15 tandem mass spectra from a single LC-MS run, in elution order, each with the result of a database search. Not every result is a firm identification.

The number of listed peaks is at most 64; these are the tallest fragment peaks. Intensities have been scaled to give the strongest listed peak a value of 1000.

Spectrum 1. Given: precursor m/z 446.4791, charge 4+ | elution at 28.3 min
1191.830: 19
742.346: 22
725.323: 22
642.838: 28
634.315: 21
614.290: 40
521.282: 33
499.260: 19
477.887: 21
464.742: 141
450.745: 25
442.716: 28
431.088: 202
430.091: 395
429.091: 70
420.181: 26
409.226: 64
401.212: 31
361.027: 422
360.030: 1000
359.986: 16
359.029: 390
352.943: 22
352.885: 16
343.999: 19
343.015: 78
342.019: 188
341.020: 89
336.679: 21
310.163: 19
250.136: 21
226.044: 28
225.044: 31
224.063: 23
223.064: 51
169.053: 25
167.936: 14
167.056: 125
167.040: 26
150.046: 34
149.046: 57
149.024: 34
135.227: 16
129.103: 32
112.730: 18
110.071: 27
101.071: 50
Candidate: RGSRSQQQLQDSHQK, fairly high, 90%
Fragment matches: 464.742 b8^2+; 101.071 immonium Q; 614.290 y5; 521.282 b9^2+; 129.103 y1-H2O; 110.071 immonium H; 725.323 y6-NH3; 742.346 y6; 250.136 y4^2+; 634.315 b11-NH3^2+; 336.679 b6^2+; 310.163 b8^3+; 499.260 y4

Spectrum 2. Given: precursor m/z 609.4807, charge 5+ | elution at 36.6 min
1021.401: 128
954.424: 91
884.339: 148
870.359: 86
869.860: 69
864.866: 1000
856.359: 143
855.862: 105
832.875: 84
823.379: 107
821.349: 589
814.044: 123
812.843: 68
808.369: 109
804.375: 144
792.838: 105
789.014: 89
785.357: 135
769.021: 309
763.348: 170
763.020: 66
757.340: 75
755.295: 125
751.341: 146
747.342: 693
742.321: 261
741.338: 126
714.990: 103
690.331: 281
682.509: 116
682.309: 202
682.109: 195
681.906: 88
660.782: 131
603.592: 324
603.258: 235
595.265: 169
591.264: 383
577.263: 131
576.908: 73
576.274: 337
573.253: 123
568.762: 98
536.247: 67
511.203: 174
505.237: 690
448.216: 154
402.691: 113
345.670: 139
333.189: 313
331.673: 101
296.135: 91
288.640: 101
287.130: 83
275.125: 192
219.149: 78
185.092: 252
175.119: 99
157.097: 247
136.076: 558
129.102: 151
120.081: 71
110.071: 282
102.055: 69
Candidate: HHGTTGVNPGIDTHNQQHGTTGGYAGDTGR, fairly high, 90%
Fragment matches: 747.342 y22^3+; 505.237 y5; 136.076 immonium Y; 591.264 b6; 576.274 y6; 333.189 y3; 769.021 b23^3+; 110.071 immonium H; 690.331 b7; 157.097 int. GV; 275.125 b2; 448.216 y4; 129.102 int. GV-CO; 804.375 b8; 345.670 b7^2+; 785.357 y23^3+; 573.253 b6-H2O; 402.691 b8^2+; 823.379 b24^3+; 714.990 y21^3+; 288.640 y6^2+; 175.119 y1; 954.424 y10; 296.135 b6^2+; 287.130 b6-H2O^2+

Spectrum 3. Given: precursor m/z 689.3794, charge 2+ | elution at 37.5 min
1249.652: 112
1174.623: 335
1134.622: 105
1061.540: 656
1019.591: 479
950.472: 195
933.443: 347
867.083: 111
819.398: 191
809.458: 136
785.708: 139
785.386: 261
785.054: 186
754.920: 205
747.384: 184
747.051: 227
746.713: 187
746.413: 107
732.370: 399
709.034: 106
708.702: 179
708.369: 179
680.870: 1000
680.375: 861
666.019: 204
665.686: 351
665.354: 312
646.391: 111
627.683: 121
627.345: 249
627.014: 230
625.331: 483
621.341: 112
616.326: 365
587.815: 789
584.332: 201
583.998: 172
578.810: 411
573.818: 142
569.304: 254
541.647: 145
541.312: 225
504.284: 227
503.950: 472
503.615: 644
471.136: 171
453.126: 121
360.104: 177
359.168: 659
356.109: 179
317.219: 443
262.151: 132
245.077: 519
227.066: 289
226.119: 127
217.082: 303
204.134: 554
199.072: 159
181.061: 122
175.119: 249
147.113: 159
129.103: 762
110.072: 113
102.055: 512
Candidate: SRDPIYSNKLGK, high, 99%
Fragment matches: 680.870 prec-NH3^2+; 680.375 prec-H2O^2+; 587.815 b10^2+; 129.103 y1-H2O; 359.168 b3; 1061.540 b9; 204.134 y2; 1019.591 y9; 317.219 y3; 578.810 b10-H2O^2+; 732.370 b6; 616.326 b11^2+; 933.443 b8; 1174.623 b10; 569.304 b5; 541.312 a5; 819.398 b7; 147.113 y1; 809.458 y7; 646.391 y6; 1134.622 y10

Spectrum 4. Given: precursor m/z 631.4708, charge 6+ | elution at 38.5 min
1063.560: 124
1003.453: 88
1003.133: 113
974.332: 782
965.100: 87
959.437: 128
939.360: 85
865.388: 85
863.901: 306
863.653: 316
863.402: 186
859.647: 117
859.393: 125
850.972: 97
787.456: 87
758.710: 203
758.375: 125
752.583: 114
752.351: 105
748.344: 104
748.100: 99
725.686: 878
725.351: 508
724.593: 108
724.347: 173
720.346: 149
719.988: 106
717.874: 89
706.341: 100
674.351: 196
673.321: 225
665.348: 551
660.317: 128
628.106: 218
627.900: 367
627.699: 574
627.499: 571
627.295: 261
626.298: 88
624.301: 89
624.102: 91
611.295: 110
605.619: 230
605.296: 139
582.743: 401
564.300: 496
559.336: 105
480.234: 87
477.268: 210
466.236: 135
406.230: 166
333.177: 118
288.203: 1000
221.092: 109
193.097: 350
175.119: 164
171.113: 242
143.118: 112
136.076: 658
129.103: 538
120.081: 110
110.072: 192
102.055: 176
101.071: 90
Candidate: LGYGDDTTEKTQTNHKEENTSNEKPSTITSATSAK, low, 60%
Fragment matches: 136.076 immonium Y; 665.348 y7; 129.103 y1-H2O; 564.300 y6; 171.113 b2; 477.268 y5; 110.072 immonium H; 102.055 immonium E; 406.230 y4; 1063.560 y11; 333.177 y7^2+; 143.118 a2; 101.071 immonium Q; 717.874 y14^2+

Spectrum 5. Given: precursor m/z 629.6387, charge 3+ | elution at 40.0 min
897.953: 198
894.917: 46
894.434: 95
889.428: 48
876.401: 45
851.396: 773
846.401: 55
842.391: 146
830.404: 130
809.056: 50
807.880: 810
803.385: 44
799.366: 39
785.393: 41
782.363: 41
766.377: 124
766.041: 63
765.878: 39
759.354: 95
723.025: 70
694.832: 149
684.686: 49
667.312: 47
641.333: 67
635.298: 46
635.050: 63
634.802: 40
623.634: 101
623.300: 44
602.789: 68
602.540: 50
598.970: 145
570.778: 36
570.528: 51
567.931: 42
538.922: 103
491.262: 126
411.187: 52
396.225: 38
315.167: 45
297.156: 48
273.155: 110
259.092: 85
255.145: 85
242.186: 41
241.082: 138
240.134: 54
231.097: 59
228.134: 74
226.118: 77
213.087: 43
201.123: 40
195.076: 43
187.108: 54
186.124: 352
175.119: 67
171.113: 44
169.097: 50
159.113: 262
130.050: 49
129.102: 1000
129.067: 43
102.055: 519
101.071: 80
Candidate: GKSPEGVEWEQEEARR, fairly high, 90%
Fragment matches: 807.880 y13^2+; 851.396 y14^2+; 102.055 immonium E; 186.124 b2; 694.832 y11^2+; 842.391 y14-H2O^2+; 766.377 b8-H2O; 273.155 b3; 538.922 y13^3+; 623.634 prec-H2O^3+; 759.354 y12^2+; 255.145 b3-H2O; 101.071 immonium Q; 175.119 y1; 169.097 b2-NH3; 567.931 y14^3+; 799.366 y13-NH3^2+

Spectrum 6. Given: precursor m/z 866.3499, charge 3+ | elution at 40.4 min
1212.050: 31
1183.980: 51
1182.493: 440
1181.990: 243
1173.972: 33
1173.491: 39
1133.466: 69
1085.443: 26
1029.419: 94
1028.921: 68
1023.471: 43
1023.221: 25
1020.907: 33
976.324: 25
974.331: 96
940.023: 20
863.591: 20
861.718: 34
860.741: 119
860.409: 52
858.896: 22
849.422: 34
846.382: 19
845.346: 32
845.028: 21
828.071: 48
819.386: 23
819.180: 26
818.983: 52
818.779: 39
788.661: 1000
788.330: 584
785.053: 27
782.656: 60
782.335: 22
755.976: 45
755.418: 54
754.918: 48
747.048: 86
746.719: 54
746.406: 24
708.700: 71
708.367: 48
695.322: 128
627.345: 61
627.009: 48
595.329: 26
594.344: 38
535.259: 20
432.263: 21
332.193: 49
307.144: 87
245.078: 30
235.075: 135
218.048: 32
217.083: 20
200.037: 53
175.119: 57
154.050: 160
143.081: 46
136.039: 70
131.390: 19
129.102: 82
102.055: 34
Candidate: SM[+15.9949]PPQC[+57.0215]SC[+57.0215]EDIRLNSC[+57.0215]HSDC[+57.0215]K, fairly high, 90%
Fragment matches: 788.661 y19^3+ isotope; 788.330 y19^3+; 1182.493 y19^2+ isotope; 1181.990 y19^2+; 235.075 b2; 695.322 y11^2+; 307.144 y2; 129.102 y1-H2O; 1133.466 y18^2+; 755.976 y18^3+; 102.055 immonium E; 1020.907 y16^2+

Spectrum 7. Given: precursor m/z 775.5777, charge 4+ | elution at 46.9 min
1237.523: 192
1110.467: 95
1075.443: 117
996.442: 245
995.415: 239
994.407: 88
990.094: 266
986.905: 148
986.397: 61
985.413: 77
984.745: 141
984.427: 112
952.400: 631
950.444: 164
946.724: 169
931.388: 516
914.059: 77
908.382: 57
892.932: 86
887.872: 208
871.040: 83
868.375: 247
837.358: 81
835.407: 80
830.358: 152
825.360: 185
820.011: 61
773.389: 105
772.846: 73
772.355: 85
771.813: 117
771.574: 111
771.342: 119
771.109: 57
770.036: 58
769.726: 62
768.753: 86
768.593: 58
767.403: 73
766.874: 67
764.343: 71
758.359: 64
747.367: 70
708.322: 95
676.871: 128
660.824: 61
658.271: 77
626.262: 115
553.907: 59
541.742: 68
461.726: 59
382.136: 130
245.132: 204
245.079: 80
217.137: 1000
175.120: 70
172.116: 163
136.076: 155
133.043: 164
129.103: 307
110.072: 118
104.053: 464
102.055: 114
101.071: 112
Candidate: MIDEHPNLC[+57.0215]QSDDEC[+57.0215]MKKGSGNFC[+57.0215]AR, high, 99%
Fragment matches: 217.137 a2; 952.400 y24^3+; 931.388 y16^2+; 104.053 immonium M; 990.094 y25^3+; 868.375 y8; 995.415 y17^2+; 887.872 y15^2+; 245.132 b2; 1237.523 y21^2+; 825.360 y21^3+; 133.043 immonium C(cam); 950.444 b8; 830.358 y14^2+; 986.905 y17-NH3^2+; 382.136 int. DEH; 110.072 immonium H; 1075.443 y18^2+; 626.262 b5; 102.055 immonium E; 101.071 immonium Q; 1110.467 b9; 708.322 y12^2+; 871.040 y22^3+; 837.358 b7; 245.079 int. DE; 914.059 y23^3+; 772.846 y13^2+; 175.120 y1; 553.907 y14^3+

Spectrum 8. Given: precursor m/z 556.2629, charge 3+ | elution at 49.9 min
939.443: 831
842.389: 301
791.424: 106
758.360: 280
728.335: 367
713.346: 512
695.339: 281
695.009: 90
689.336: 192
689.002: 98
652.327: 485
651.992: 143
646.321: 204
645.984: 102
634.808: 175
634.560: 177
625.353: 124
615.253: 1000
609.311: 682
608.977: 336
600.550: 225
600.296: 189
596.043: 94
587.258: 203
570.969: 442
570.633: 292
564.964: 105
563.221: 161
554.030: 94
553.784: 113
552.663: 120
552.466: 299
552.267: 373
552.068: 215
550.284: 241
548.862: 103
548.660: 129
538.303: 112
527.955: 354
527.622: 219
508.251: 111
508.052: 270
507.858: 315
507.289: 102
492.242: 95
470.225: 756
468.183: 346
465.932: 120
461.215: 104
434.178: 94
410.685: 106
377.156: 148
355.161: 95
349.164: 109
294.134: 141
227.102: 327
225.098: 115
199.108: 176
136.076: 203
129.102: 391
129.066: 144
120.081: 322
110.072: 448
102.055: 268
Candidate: SHDQFLPEYSSQTK, high, 99%
Fragment matches: 615.253 b5; 939.443 y8; 470.225 y8^2+; 713.346 y6; 110.072 immonium H; 129.102 y1-H2O; 728.335 b6; 468.183 b4; 120.081 immonium F; 842.389 y7; 695.339 y6-H2O; 102.055 immonium E; 550.284 y5; 136.076 immonium Y; 587.258 a5; 600.296 y10^2+; 225.098 b2; 461.215 y8-H2O^2+

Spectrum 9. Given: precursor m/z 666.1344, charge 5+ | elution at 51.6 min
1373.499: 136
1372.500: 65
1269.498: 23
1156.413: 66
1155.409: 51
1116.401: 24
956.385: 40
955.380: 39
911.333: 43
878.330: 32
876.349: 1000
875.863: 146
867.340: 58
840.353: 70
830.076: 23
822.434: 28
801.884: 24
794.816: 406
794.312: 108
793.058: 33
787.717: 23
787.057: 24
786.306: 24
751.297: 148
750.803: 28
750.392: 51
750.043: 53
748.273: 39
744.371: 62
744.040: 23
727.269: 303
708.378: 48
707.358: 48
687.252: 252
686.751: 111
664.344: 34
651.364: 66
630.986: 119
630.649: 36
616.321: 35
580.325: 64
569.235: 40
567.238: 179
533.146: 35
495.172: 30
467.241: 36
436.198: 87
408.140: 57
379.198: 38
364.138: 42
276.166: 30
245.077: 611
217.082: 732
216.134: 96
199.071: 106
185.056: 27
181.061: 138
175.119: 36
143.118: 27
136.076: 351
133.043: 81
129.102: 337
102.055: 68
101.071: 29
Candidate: RFYLAGNQEQEFLKYQQEQGGHQSQKGK, fairly high, 90%
Fragment matches: 136.076 immonium Y; 129.102 y1-H2O; 102.055 immonium E; 651.364 b5; 580.325 b4; 750.043 y19^3+; 708.378 b6; 707.358 y18^3+; 467.241 b3; 664.344 y17^3+; 793.058 y20^3+; 101.071 immonium Q; 822.434 b7; 801.884 y14^2+

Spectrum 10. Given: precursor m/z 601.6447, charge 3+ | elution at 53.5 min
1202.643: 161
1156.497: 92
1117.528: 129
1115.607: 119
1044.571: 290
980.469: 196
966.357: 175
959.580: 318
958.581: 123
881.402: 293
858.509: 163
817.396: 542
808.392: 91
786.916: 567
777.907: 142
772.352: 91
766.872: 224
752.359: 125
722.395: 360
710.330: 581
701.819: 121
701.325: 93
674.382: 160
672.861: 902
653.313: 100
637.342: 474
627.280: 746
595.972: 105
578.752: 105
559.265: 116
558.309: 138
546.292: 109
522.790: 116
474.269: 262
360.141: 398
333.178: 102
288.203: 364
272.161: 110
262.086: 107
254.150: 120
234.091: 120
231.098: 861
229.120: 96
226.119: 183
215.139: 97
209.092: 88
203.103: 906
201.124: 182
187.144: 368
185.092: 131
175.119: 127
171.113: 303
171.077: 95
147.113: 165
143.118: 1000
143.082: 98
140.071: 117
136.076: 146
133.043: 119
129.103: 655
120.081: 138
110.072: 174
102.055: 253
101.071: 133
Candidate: TEEVAASAGEALKNVGEK, high, 99%
Fragment matches: 203.103 a2; 672.861 y14^2+; 231.098 b2; 129.103 y1-H2O; 786.916 y16^2+; 637.342 y13^2+; 360.141 b3; 722.395 y15^2+; 1044.571 y10; 102.055 immonium E; 147.113 y1; 858.509 y8; 1202.643 y12; 674.382 y6; 777.907 y16-H2O^2+; 558.309 y11^2+; 1115.607 y11; 522.790 y10^2+; 546.292 y5; 595.972 prec-NH3^3+; 333.178 y3

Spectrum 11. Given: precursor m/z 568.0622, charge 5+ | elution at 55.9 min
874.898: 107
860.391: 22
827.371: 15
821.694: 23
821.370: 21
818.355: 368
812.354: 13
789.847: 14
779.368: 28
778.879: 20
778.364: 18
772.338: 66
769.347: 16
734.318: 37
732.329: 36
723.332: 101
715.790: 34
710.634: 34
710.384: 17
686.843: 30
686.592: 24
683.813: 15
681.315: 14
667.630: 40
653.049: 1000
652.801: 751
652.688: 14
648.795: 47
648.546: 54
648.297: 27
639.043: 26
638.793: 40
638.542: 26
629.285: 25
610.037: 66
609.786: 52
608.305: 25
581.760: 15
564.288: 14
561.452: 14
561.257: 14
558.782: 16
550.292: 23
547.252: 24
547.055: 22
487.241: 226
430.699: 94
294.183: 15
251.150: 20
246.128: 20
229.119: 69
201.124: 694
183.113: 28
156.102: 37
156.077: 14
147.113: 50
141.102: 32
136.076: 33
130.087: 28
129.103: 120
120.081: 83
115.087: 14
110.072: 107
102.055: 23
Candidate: DIGDINRTNERDEGYDLHDEANFK, fairly high, 90%
Fragment matches: 201.124 a2; 487.241 y8^2+; 129.103 y1-H2O; 874.898 b15^2+; 110.072 immonium H; 723.332 y6; 430.699 y7^2+; 120.081 immonium F; 229.119 b2; 147.113 y1; 136.076 immonium Y; 130.087 y1-NH3; 608.305 y5; 102.055 immonium E; 860.391 y7; 294.183 y2

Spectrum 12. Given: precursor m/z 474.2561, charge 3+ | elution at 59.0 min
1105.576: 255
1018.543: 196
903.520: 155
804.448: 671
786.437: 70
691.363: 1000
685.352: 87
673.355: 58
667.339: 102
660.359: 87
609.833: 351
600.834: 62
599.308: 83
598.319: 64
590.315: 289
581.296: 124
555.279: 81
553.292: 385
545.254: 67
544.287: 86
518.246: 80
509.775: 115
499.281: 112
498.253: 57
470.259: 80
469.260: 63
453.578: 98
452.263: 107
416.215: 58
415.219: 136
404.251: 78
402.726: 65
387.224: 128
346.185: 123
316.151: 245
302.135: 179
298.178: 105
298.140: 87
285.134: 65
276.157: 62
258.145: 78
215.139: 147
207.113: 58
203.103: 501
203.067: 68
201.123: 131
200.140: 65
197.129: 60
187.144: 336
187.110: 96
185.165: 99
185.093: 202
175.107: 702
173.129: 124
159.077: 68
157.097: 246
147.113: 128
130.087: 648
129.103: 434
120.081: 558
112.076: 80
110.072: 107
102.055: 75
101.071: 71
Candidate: TTLSDVLTDAKEK, high, 99%
Fragment matches: 691.363 y6; 175.107 a2; 804.448 y7; 130.087 y1-NH3; 203.103 b2; 129.103 y1-H2O; 553.292 y10^2+; 609.833 y11^2+; 187.144 int. TL-CO; 590.315 y5; 1105.576 y10; 316.151 int. LSD; 185.093 b2-H2O; 1018.543 y9; 302.135 int. SDV; 903.520 y8; 215.139 int. TL; 415.219 int. LSDV; 201.123 int. LS; 147.113 y1; 387.224 y3-NH3; 173.129 int. LS-CO; 346.185 y6^2+; 509.775 y9^2+; 452.263 y8^2+; 298.178 b3-H2O; 660.359 y12^2+; 298.140 int. LSD-H2O; 544.287 y10-H2O^2+; 599.308 b6-H2O; 518.246 b5; 404.251 y3; 258.145 y2-H2O; 102.055 immonium E; 786.437 y7-H2O; 203.067 int. SD; 200.140 int. AK; 402.726 y7^2+; 600.834 y11-H2O^2+; 276.157 y2; 197.129 int. TL-H2O; 416.215 int. TDAK; 673.355 y6-H2O

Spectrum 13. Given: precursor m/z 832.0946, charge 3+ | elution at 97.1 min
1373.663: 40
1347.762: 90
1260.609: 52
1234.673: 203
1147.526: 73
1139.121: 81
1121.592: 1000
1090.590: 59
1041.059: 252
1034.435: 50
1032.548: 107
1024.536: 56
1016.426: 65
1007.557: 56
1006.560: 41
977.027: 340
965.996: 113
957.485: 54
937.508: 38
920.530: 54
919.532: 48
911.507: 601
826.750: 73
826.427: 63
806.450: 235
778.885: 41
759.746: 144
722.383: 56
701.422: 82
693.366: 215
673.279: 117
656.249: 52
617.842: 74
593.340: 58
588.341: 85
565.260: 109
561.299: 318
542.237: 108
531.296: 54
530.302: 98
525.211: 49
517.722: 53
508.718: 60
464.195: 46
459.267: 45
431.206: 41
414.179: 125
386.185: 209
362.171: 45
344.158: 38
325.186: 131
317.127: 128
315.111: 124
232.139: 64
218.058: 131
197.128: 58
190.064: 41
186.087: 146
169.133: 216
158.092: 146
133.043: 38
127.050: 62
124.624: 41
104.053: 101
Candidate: C[+57.0215]GPVQMPYTLLLPSSKEGLTFR, high, 99%
Fragment matches: 1121.592 y10; 911.507 y16^2+; 977.027 y17^2+; 561.299 y10^2+; 1041.059 y18^2+; 169.133 int. PV-CO; 386.185 a4; 1234.673 y11; 158.092 y1-NH3; 759.746 y20^3+; 325.186 int. PVQ; 218.058 b2; 414.179 b4; 315.111 b3; 673.279 b6; 542.237 b5; 1032.548 y18-NH3^2+; 104.053 immonium M; 1347.762 y12; 588.341 int. PYTLL; 701.422 int. PYTLLL; 1139.121 y20^2+; 617.842 y11^2+; 1147.526 b10; 1016.426 b9-H2O; 826.427 prec-NH3^3+; 1090.590 y19^2+; 593.340 y5; 197.128 int. PV; 1024.536 y9; 722.383 y6; 1260.609 b11; 656.249 b6-NH3; 1034.435 b9; 525.211 b5-NH3; 362.171 int. PYT; 190.064 a2; 344.158 int. PYT-H2O; 937.508 y8; 133.043 a1
Likely co-fragmented peptide: NAMFVPHYNLNANSIIYALNGR/3 at m/z 831.42, with 186.087 b2; 232.139 y2; 317.127 b3; 459.267 y4; 464.195 b4; 530.302 y5; 693.366 y6; 806.450 y7; 919.532 y8; 1006.560 y9

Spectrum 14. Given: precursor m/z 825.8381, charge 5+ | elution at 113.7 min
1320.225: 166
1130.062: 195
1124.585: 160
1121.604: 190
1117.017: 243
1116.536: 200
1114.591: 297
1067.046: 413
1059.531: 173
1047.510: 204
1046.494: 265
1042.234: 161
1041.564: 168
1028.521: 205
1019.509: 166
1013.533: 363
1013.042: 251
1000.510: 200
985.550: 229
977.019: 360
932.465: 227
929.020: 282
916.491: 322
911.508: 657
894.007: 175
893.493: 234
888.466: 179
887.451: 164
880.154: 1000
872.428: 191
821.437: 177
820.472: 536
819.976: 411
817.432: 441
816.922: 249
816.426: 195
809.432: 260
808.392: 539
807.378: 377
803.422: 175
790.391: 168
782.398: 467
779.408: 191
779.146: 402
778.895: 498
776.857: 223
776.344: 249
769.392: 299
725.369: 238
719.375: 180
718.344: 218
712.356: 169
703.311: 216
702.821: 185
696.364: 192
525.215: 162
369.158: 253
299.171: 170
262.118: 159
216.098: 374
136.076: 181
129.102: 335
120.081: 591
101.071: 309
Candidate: NFLAGSQDNVISQIPSQVQELAFPGSAQAVEKLLKNQR, low, 60%
Fragment matches: 880.154 y24^3+; 120.081 immonium F; 820.472 y15^2+ isotope; 819.976 y15^2+; 101.071 immonium Q; 929.020 y17^2+; 1046.494 b10; 893.493 y16^2+; 985.550 y18^2+; 718.344 b7; 1041.564 y19-NH3^2+; 262.118 b2

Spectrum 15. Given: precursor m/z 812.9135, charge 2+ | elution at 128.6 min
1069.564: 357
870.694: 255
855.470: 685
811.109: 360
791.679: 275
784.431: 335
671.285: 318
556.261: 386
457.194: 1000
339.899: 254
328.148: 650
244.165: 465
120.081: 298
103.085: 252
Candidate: [+42.0106]-ADVEVDVAAAAAAGQPK, fairly high, 90%
Fragment matches: 457.194 b4; 855.470 y10; 328.148 b3; 244.165 y2; 556.261 b5; 1069.564 y12; 784.431 y9; 671.285 b6

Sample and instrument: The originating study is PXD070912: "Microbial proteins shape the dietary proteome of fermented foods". Recorded for this sample: material: tempeh; extract: SDS lysate, S-Trap tryptic peptides. The digestion used trypsin. MS instrument: Orbitrap Exploris 480 | fragmentation: HCD.